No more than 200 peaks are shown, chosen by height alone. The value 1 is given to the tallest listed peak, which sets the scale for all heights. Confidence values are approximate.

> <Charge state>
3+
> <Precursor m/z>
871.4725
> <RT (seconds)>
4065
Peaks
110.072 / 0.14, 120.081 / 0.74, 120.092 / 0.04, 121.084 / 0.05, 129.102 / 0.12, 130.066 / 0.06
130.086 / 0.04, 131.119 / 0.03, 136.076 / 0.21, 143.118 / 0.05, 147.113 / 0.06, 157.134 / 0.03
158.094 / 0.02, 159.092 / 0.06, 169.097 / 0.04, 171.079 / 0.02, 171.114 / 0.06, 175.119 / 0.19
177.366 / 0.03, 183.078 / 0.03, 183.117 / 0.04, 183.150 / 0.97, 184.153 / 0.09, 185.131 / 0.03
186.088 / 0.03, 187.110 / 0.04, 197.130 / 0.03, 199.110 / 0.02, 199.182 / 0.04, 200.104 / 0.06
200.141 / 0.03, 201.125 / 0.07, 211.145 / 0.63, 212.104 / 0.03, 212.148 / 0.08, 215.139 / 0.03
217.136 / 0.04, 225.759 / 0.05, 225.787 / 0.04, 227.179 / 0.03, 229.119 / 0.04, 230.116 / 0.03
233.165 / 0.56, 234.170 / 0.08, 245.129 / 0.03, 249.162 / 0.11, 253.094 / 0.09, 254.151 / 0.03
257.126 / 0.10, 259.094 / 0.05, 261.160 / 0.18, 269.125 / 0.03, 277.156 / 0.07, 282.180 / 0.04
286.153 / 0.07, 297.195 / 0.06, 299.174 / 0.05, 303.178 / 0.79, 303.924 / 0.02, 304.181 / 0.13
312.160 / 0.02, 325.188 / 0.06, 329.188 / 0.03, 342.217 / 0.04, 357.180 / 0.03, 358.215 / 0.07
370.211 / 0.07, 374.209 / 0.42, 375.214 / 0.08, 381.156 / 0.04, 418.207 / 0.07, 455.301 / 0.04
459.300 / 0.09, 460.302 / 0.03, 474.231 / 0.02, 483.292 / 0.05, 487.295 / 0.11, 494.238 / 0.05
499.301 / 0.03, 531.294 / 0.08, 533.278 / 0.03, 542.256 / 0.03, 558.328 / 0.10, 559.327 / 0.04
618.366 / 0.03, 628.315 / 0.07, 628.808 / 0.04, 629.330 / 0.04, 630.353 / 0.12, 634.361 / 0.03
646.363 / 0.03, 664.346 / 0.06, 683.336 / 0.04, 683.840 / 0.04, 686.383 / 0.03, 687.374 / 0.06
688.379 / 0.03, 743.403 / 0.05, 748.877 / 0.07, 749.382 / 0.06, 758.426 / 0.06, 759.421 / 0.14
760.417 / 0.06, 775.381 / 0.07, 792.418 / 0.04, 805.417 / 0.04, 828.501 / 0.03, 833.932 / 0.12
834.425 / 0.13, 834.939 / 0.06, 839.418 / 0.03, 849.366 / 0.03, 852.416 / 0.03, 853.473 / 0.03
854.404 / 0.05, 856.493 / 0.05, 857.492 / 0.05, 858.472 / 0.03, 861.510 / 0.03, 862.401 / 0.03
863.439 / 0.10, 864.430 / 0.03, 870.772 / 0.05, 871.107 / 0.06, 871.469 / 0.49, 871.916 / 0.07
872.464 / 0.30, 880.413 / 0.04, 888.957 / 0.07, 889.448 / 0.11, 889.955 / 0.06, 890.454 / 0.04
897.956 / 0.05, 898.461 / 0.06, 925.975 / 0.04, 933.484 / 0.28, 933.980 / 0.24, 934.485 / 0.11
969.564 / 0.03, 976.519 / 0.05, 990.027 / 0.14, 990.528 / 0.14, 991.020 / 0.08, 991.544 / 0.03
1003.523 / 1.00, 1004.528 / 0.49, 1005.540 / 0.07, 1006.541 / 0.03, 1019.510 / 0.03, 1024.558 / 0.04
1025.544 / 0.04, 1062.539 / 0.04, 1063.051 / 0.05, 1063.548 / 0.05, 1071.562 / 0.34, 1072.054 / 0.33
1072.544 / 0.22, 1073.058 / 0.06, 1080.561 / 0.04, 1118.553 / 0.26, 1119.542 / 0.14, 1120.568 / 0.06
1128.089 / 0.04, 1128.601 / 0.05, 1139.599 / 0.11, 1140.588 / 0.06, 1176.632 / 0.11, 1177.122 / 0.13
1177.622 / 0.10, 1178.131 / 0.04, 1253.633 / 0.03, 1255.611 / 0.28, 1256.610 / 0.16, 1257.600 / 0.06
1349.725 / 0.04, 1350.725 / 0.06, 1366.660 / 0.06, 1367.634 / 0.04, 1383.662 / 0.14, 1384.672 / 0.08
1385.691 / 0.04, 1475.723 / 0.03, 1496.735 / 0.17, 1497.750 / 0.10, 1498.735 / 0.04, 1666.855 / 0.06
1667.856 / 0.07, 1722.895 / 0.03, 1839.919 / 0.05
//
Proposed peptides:
#1 FLPIYLAQGILQHDPFEVLDQR: 90%
Monoisotopic mass: 2611.3799 Da
Precursor mass error: +6.0 ppm
Matched intensity: 69%
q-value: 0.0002
Residues the ladder does not order: F1-L2, P15-E17
Peak labels:
- immonium H, 110.07
- immonium F, 120.08
- immonium F iso1, 121.08
- immonium Y, 136.08
- internal GI-CO, 143.12
- internal LA-CO, 157.13
- y1-NH3, 158.09
- internal GI, 171.11
- y1, 175.12
- internal LP-CO, 183.15
- internal LP-CO iso1, 184.15
- internal LA, 185.13
- internal QG, 186.09
- internal AQ, 200.10
- internal EV-CO, 201.13
- internal LP, 211.15
- internal LP iso1, 212.15
- internal PF-CO, 217.14
- internal EV, 229.12
- a2, 233.17
- a2 iso1, 234.17
- internal PF, 245.13
- internal IY-CO, 249.16
- internal HD, 253.09
- internal AQG, 257.13
- b2, 261.16
- internal IY, 277.16
- y2-NH3, 286.15
- internal QGI, 299.17
- y2, 303.18
- y2 iso1, 304.18
- internal LDQ, 357.18
- b3, 358.22
- internal LAQG, 370.21
- internal PIY, 374.21
- internal PIY iso1, 375.21
- internal QHD, 381.16
- y3, 418.21
- internal LPIY, 487.30
- internal LQHD, 494.24
- y4, 531.29
- internal PIYLA, 558.33
- internal PIYLA iso1, 559.33
- y10++, 628.32
- y5, 630.35
- b5, 634.36
- y11-H2O++, 683.34
- y11-H2O++ iso1, 683.84
- y12++, 748.88
- y12++ iso1, 749.38
- y13++, 805.42
- y14++, 833.93
- p+++, 871.47
- y15-H2O++, 888.96
- y7-NH3, 889.45
- y7-NH3 iso1, 890.45
- y15++, 897.96
- y15++ iso1, 898.46
- y16++, 933.48
- y16++ iso1, 933.98
- y16++ iso2, 934.49
- y17++, 990.03
- y17++ iso1, 990.53
- y8, 1003.52
- y8 iso1, 1004.53
- y8 iso2, 1005.54
- y8 iso3, 1006.54
- y18-H2O++, 1062.54
- y18-NH3++, 1063.05
- y18-NH3++ iso1, 1063.55
- y18++, 1071.56
- y9, 1118.55
- y19++, 1128.09
- y19++ iso1, 1128.60
- y20++, 1176.63
- y10, 1255.61
- y10 iso1, 1256.61
- y11-NH3, 1366.66
- y11, 1383.66
- y11 iso1, 1384.67
- y12, 1496.74
- y12 iso1, 1497.75
- y14, 1666.86
- y14 iso1, 1667.86

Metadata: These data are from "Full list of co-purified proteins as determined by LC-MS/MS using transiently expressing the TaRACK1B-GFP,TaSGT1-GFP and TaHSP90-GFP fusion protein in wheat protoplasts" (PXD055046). Source species: Triticum aestivum. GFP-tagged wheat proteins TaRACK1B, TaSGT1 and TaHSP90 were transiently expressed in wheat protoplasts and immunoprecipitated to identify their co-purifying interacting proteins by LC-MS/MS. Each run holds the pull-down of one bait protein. Sample details: material: protoplasts; genotype: transient expression of TaSGT1-GFP; treatment: bait TaSGT1-GFP; time: 16 h after transfection; extract: immunoprecipitation eluate. Protein cleavage by trypsin. Fragmentation used: HCD.